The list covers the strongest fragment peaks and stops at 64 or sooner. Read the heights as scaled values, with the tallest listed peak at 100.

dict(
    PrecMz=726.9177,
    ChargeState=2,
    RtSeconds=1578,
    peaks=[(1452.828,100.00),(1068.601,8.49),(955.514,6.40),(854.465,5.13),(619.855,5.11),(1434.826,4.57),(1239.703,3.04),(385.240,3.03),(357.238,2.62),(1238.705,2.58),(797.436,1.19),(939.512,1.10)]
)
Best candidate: TLGIITKPDELPR [probable, 90%]
Modifications: none
Mass error: -9.6 ppm
Bonds covered: 5 of 12
Source protein: Uncharacterized protein (PDIGIT_LOCUS13086, A0A9W4XYL3)
Protein's organism: Periconia digitata
Labelled peaks:
- 854.465: y7
- 955.514: y8 +T
- 1238.705: y11 +GII
- 619.855: y11(2+)
- 385.240: b4
- 1068.601: b10
- 1452.828: precursor
- 1239.703: y11 iso1

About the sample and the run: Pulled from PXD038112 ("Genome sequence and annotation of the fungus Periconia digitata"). organism=Periconia digitata. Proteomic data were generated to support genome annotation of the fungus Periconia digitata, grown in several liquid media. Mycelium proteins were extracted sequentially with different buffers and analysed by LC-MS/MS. Conditions of this sample: strain: Y3 (CNCM I-4278); material: mycelium. The proteins underwent trypsin digestion. The measurements were made on timsTOF Pro.